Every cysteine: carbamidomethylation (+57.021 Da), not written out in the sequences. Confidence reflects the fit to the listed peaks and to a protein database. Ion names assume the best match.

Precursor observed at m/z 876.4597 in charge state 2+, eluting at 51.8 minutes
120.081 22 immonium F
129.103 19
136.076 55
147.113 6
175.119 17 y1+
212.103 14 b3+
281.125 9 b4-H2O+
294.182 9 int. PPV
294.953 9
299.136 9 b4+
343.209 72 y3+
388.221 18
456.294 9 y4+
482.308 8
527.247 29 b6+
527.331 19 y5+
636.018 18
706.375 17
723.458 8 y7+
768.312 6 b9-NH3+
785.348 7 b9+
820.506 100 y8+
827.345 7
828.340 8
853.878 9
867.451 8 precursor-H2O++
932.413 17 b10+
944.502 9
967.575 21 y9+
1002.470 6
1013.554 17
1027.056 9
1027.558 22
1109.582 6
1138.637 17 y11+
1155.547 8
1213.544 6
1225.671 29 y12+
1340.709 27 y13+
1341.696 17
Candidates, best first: {"PGGSIDSGNFPPVAIPAR": 0.99}
PTMs: none
Elemental formula: C78H122N22O24
Precursor error: +2.6 ppm
Explained intensity: 62%
Protein: Disintegrin and metalloproteinase domain-containing protein 2 (ADAM2, Q99965)
Order not fixed by the main ion series: P1-G3, G8-N9, P12-V13, P16-A17

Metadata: The sample is from Homo sapiens. The experiment used HCD for fragmentation.